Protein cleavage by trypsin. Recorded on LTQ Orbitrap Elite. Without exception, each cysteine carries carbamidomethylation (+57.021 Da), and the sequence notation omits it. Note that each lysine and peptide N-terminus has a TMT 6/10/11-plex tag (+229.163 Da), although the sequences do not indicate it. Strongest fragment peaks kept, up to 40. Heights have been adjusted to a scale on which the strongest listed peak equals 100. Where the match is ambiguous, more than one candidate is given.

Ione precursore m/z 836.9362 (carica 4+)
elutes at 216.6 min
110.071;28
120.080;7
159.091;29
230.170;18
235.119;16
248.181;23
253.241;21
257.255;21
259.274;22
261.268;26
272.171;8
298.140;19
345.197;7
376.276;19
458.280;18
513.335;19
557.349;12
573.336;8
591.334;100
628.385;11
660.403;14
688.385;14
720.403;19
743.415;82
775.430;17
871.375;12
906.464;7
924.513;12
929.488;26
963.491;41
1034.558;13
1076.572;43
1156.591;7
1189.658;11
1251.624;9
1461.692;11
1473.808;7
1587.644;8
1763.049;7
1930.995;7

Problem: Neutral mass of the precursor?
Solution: From (m/z − 1.00728) × 4 we get 3343.716 Da.

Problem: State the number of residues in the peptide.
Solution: 25 amino acid residues.

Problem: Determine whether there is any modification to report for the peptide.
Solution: No, nothing to report.

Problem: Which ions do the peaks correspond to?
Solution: y1 +K (376.276), y2 +H (513.335), y3 +F (660.403), y4 +D (775.430), y5 +M (906.464), y6 +G (963.491), y7 +I (1076.572), y8 +I (1189.658), y11 +GNL (1473.808), b3 +FVD (591.334), b4 +P (688.385), b6 +HV (924.513), b10 (1461.692), internal PH (235.119), internal PEA (298.140), Imm-H (110.071), Imm-F (120.080), whole tag (230.170)

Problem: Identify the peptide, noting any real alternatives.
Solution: FVDPHVTCFEPEALGNLIIGMDFHK [99%]